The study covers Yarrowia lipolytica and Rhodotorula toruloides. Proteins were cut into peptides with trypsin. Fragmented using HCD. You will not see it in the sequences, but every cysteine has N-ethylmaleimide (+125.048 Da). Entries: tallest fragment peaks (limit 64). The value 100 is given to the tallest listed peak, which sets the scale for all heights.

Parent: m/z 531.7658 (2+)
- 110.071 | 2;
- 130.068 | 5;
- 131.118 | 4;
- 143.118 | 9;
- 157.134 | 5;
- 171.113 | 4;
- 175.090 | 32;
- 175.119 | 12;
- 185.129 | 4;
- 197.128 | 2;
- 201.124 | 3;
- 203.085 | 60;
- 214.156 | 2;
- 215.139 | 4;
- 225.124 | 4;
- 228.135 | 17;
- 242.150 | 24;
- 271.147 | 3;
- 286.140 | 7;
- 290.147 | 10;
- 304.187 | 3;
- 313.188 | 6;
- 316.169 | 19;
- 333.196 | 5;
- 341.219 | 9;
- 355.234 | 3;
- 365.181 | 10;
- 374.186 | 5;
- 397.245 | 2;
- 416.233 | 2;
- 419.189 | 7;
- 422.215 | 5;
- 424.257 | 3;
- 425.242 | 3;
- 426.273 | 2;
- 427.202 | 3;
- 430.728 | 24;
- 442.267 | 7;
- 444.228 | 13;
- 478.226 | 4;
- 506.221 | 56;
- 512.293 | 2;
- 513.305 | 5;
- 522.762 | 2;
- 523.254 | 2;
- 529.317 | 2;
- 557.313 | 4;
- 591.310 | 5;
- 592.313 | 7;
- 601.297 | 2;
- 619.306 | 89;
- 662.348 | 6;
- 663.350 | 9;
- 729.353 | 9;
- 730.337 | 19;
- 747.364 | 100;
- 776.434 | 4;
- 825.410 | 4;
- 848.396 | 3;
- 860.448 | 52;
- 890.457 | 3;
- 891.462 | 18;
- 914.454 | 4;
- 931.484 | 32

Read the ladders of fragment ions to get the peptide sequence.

Precursor (2+) at m/z 531.7658: neutral mass 1061.517 Da.

y series, read from the C-terminus, starting from water plus a proton (19.018):
y1 175.119: +156.101 = R
y2 290.147: +115.028 = D
y3 419.189: +129.042 = E
y4 506.221: +87.032 = S
y5 619.306: +113.085 = L/I
y6 747.364: +128.058 = Q
y7 860.448: +113.084 = L/I
y8 931.484: +71.036 = A
MH+ - last y ion: 131.04 = M

b series, reading in from the N-terminus, initial value a proton (1.007):
b2 203.085: +202.078 = a gap, perhaps A + M, or D + S, or T + T
b3 316.169: +113.084 = L/I
b4 444.228: +128.059 = Q
b5 557.313: +113.085 = L/I

Peptide match MAIQLSEDR; calc. mass 1061.518 Da. The steps do not tell L from I, so the letters chosen there are not shown by the ladders.

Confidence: confident, 99%
Ions assigned:
AI-CO internal: 157.13
a_2: 175.09
y_1: 175.12
AI internal: 185.13
LS internal: 201.12
b_2: 203.09
IQ-CO internal: 214.16
IQ internal: 242.15
y_2: 290.15
AIQ internal: 313.19
b_3: 316.17
IQL internal: 355.23
y_6-H2O²⁺: 365.18
y_6²⁺: 374.19
a_4: 416.23
y_3: 419.19
y_7-NH3²⁺: 422.22
AIQL internal: 426.27
b_4-NH3: 427.20
y_7²⁺: 430.73
IQLS internal: 442.27
b_4: 444.23
y_4: 506.22
p-H2O²⁺: 522.76
p-NH3²⁺: 523.25
a_5: 529.32
b_5: 557.31
y_5-H2O: 601.30
y_5: 619.31
y_6-H2O: 729.35
y_6-NH3: 730.34
y_6: 747.36
y_7: 860.45
y_8-NH3: 914.45
y_8: 931.48